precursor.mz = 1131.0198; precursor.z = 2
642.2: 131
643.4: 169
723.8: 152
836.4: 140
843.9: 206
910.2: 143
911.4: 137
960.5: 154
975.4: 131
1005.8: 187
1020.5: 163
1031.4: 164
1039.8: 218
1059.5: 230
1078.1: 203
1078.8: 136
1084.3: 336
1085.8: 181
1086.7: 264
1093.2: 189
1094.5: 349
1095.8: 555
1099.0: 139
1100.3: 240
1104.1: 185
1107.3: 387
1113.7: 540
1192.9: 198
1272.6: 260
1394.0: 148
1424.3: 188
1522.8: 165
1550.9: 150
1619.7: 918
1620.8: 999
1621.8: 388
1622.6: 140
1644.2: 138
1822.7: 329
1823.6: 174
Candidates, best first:
* APASISDPSYGDYTYQELQR, probability 0.90
PTMs: none | Theoretical neutral mass: 2260.0284 Da | Precursor error: -1.5 ppm | Cleavages seen: 6 of 19 | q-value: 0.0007 | Protein's organism: Ceratopteris richardii | Order not fixed by the main ion series: P2-D7, S9-Y10, G11-D12, Y13-T14, Y15-R20
Fragment matches:
642.2: 131 <b7>
643.4: 169 <none>
723.8: 152 <none>
836.4: 140 <y6>
843.9: 206 <none>
910.2: 143 <none>
911.4: 137 <none>
960.5: 154 <none>
975.4: 131 <none>
1005.8: 187 <none>
1020.5: 163 <none>
1031.4: 164 <none>
1039.8: 218 <none>
1059.5: 230 <none>
1078.1: 203 <none>
1078.8: 136 <none>
1084.3: 336 <none>
1085.8: 181 <none>
1086.7: 264 <none>
1093.2: 189 <none>
1094.5: 349 <none>
1095.8: 555 <y19 2+>
1099.0: 139 <none>
1100.3: 240 <y8>
1104.1: 185 <none>
1107.3: 387 <none>
1113.7: 540 <none>
1192.9: 198 <none>
1272.6: 260 <y10>
1394.0: 148 <none>
1424.3: 188 <none>
1522.8: 165 <y12>
1550.9: 150 <none>
1619.7: 918 <y13>
1620.8: 999 <y13 M+1>
1621.8: 388 <none>
1622.6: 140 <none>
1644.2: 138 <none>
1822.7: 329 <none>
1823.6: 174 <none>

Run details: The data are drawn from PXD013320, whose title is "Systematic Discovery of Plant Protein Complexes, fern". The sample was sourced from Ceratopteris richardii. Conditions of this sample: run type: fraction series; material: frond extract; extract: native extract, size exclusion chromatography. The peptides come from proteins digested with trypsin. Analysis was carried out on Orbitrap Fusion. Fragments were measured at unit resolution, so match them within 0.5 m/z.